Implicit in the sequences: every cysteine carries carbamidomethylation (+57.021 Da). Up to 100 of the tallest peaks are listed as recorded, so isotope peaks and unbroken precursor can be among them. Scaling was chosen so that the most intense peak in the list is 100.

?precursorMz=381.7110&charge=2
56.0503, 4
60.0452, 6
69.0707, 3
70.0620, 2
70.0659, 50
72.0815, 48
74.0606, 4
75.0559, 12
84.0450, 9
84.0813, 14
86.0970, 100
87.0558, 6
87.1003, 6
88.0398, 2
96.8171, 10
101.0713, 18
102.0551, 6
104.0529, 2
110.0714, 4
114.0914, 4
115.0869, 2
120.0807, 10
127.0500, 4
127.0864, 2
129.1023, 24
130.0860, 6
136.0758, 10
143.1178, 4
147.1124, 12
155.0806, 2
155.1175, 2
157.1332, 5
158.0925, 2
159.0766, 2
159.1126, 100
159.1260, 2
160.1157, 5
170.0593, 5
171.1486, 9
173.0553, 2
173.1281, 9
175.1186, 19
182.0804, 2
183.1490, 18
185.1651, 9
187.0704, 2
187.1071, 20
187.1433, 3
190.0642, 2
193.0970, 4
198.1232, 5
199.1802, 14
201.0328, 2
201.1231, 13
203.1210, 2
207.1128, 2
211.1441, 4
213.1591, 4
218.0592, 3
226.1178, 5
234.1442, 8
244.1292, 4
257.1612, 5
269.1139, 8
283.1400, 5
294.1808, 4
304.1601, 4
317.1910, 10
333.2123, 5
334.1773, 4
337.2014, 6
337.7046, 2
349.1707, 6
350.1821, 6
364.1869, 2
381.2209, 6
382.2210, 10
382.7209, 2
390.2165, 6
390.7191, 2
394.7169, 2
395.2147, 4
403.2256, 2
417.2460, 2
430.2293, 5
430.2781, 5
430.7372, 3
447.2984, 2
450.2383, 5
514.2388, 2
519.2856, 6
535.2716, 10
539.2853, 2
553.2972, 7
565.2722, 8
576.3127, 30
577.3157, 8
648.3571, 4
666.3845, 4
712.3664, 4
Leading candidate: unassigned
Precursor neutral mass: 761.407 Da

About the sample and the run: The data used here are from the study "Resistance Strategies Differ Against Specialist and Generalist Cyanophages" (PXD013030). Conditions of this sample: organism: Synechococcus; treatment: cyanophage infection. The proteins underwent trypsin digestion. Fragmentation by HCD; spectra measured on Q Exactive.